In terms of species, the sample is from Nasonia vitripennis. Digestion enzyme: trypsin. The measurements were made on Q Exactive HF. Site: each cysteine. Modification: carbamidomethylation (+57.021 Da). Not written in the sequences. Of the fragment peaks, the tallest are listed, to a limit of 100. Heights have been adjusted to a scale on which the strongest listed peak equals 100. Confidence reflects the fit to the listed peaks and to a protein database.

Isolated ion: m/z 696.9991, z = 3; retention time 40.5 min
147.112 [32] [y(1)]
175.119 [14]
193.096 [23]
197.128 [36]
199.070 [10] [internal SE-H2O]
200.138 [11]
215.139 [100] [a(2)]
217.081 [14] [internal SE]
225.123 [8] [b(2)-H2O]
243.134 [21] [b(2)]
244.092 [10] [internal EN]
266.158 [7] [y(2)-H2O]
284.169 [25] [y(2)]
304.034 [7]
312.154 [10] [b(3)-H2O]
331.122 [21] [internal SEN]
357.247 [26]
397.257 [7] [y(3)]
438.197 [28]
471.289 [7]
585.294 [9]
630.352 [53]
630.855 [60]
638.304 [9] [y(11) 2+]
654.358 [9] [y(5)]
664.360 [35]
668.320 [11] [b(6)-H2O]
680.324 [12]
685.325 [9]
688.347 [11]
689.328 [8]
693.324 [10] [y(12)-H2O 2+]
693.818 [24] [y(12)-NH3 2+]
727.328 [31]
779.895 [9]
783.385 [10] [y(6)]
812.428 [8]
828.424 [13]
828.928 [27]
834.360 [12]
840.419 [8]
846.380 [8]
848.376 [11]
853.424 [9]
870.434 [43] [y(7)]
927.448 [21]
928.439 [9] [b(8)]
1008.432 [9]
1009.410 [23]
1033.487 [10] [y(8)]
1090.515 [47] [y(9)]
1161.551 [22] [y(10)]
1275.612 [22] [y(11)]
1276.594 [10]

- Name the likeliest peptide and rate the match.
  EISENLQNAGYSEEQIHK, probability 99%

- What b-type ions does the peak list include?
  b2 and b8.

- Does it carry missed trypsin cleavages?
  No.

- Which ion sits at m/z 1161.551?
  Ion y(10) is the peak at m/z 1161.551: the last 10 residues (AGYSEEQIHK), charge 1+.

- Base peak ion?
  The ion at m/z 215.139 is a(2), corresponding to the first 2 residues (EI), charge 1+, minus CO.